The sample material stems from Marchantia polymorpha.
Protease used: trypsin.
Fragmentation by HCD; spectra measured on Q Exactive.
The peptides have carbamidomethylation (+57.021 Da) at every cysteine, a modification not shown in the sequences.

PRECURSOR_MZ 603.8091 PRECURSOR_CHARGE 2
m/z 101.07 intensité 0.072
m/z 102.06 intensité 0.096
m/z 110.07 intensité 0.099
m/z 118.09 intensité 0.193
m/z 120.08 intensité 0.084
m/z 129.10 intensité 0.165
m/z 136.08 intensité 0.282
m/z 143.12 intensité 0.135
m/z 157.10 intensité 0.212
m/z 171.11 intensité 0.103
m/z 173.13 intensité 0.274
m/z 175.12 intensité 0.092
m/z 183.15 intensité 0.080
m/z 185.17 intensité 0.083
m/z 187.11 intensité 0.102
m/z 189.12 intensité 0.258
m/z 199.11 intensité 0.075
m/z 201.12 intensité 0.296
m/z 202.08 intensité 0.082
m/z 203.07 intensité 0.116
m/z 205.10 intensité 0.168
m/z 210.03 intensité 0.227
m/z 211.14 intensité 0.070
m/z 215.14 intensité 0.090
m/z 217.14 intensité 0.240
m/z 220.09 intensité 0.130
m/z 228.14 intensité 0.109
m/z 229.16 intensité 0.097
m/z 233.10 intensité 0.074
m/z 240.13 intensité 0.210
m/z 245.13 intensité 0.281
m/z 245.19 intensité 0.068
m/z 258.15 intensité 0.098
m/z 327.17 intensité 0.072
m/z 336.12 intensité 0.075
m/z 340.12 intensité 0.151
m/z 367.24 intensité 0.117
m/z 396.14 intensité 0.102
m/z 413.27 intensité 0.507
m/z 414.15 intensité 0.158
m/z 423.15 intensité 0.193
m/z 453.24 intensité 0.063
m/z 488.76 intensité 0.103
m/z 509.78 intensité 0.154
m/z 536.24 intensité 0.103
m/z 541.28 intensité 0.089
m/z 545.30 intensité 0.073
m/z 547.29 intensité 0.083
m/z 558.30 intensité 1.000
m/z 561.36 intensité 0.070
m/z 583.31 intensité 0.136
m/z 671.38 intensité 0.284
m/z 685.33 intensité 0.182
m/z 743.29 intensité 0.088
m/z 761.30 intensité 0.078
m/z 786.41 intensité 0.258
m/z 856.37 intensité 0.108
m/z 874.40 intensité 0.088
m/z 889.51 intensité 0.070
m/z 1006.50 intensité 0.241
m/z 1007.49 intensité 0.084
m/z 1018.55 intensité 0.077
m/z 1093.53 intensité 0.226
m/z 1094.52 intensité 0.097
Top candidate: ISGYDIPANTR (confidence 0.99)
Modifications: none | Calculated monoisotopic mass: 1205.6041 Da | Explained intensity: 38% | Bonds covered: 7 of 10 | Observed mass: 1205.604 Da | Order taken from the database: P7-T10
Peak assignments:
y1	175.12
y5	558.30
y6	671.38
y7	786.41
y9	1006.50
y10	1093.53
b2	201.12
b3	258.15
b5	536.24
y5-17	541.28
b3-18	240.13
a2	173.13
int(GYD)	336.12
int(SGYD)	423.15
imm. Y	136.08